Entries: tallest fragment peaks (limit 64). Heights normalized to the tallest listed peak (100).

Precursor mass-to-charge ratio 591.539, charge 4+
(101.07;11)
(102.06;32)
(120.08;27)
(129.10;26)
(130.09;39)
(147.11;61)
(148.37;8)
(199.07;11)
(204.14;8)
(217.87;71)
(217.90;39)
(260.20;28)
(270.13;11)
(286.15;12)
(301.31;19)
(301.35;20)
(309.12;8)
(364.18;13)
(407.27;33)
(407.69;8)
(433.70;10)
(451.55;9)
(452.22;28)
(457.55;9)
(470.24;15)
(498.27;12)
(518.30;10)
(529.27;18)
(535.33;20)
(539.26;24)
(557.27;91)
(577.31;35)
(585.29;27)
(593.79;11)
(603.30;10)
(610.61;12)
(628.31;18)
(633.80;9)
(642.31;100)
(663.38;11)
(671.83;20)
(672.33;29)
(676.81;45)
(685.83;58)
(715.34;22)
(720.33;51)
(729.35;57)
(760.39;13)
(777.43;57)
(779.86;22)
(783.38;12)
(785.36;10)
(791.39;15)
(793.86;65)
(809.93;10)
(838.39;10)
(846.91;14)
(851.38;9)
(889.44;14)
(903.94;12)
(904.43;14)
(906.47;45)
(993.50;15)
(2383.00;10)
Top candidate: REPSSPQGRSSNSSENQQFLK (0.99)
Mods: none; Elemental formula: C96H155N33O37; Calculated mass: 2362.1262 Da; Cleavages seen: 14 of 20; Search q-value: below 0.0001; Protein's organism: Mus musculus; Neutral mass: 2362.127 Da; Residues the ladder does not order: R1-E2, P3-S4, P6-Q7, G8-S11
Assignments:
(101.07;11) = Q immonium
(102.06;32) = E immonium
(120.08;27) = F immonium
(129.10;26) = y1-H2O
(130.09;39) = y1-NH3
(147.11;61) = y1
(148.37;8) = n/a
(199.07;11) = n/a
(204.14;8) = y3^2+
(217.87;71) = n/a
(217.90;39) = n/a
(260.20;28) = y2
(270.13;11) = b5-H2O^2+
(286.15;12) = b2
(301.31;19) = n/a
(301.35;20) = n/a
(309.12;8) = n/a
(364.18;13) = n/a
(407.27;33) = y3
(407.69;8) = n/a
(433.70;10) = n/a
(451.55;9) = n/a
(452.22;28) = b4-H2O
(457.55;9) = b13^3+
(470.24;15) = b4
(498.27;12) = n/a
(518.30;10) = y4-NH3
(529.27;18) = a5
(535.33;20) = y4
(539.26;24) = b5-H2O
(557.27;91) = b5
(577.31;35) = n/a
(585.29;27) = b11^2+
(593.79;11) = n/a
(603.30;10) = n/a
(610.61;12) = n/a
(628.31;18) = n/a
(633.80;9) = b12-NH3^2+
(642.31;100) = b12^2+
(663.38;11) = y5
(671.83;20) = n/a
(672.33;29) = n/a
(676.81;45) = b13-H2O^2+
(685.83;58) = b13^2+
(715.34;22) = n/a
(720.33;51) = b14-H2O^2+
(729.35;57) = b14^2+
(760.39;13) = y6-NH3
(777.43;57) = y6
(779.86;22) = n/a
(783.38;12) = n/a
(785.36;10) = b15-NH3^2+
(791.39;15) = y14^2+
(793.86;65) = b15^2+
(809.93;10) = n/a
(838.39;10) = n/a
(846.91;14) = y15-NH3^2+
(851.38;9) = n/a
(889.44;14) = y7-NH3
(903.94;12) = y16^2+
(904.43;14) = n/a
(906.47;45) = y7
(993.50;15) = y8
(2383.00;10) = n/a

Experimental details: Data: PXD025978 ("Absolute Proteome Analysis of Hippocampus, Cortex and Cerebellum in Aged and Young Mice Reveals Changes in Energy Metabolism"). Sample from Mus musculus. Sample conditions: strain: C57BL/10J; extract: SDS lysate, MED FASP LysC and trypsin digest. Proteolysis: trypsin. Instrument and fragmentation method: Q Exactive HF, HCD.